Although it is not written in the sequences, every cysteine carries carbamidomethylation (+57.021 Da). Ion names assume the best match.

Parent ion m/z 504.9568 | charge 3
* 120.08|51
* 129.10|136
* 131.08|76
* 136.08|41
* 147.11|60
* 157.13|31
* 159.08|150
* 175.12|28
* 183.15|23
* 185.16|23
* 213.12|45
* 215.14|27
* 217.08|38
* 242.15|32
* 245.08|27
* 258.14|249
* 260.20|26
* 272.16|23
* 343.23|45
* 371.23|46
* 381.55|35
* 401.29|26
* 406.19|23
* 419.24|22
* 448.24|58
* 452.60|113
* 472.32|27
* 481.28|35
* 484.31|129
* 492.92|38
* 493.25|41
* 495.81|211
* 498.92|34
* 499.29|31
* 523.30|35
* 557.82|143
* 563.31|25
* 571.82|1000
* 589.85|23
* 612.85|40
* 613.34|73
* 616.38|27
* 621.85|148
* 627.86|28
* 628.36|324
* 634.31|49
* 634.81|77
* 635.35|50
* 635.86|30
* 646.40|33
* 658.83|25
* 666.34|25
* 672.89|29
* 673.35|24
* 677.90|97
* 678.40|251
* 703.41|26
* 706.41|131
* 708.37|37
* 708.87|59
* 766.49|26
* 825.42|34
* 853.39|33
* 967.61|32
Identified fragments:
y1 +K 147.11
y2 +L 260.20
y9 2+ 523.30
y10 2+ +P 571.82
y11 2+ +I 628.36
y11 3+ 419.24
y12 2+ +V 677.90
y13 2+ +G 706.41
b2 +TG 159.08
b3 +V 258.14
b4 +I 371.23
y1-H2O 129.10
y10-NH3 2+ 563.31
b7-H2O 635.35
a2 131.08
a4 343.23
Sequences that fit:
- TGVIPGQKQCIALK: 99%
Modified residues: only the fixed ones; Theoretical neutral mass: 1511.8494 Da; Neutral mass: 1511.849 Da; Order not shown by the fragments: G6-A12

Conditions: The sample: run type: standard. The spectra were recorded with HCD fragmentation. The sample consists of synthetic peptides.